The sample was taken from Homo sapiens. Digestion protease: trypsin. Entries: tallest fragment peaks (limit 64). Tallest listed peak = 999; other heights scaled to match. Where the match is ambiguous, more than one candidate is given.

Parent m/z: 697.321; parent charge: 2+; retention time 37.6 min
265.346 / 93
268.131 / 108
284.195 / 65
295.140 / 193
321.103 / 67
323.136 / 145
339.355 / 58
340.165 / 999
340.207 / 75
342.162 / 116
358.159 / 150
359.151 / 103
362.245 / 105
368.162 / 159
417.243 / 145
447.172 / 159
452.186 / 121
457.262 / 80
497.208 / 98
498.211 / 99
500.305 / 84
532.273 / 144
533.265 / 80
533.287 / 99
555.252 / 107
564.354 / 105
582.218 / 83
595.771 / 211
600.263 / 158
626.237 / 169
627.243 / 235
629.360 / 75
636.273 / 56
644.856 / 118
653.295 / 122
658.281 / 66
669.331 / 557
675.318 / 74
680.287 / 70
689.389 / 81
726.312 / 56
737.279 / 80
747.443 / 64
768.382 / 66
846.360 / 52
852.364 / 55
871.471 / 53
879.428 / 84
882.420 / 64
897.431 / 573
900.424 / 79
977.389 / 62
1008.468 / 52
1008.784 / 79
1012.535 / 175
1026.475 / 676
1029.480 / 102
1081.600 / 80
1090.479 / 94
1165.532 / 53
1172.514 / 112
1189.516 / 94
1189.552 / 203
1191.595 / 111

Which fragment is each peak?
340.165 a2, 1026.475 y8, 897.431 y7, 669.331 y5, 1189.552 y9, 626.237 b4, 368.162 b2, 358.159 int. EEV, 417.243 y3, 532.273 y4, 1172.514 y9-NH3, 497.208 b3, 1090.479 b8, 879.428 y7-H2O, 977.389 b7, 1008.468 y8-H2O

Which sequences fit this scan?
(+57.02)-FYEEVHDLER
Confidence: probable
Other possibilities: none

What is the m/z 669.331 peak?
The signal at m/z 669.331 corresponds to y5, namely the last 5 residues (HDLER), charge 1+.

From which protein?
Nucleosome assembly protein 1-like 4 (NAP1L4, Q99733), residues 84 to 93; number of other genes with the same peptide: 1.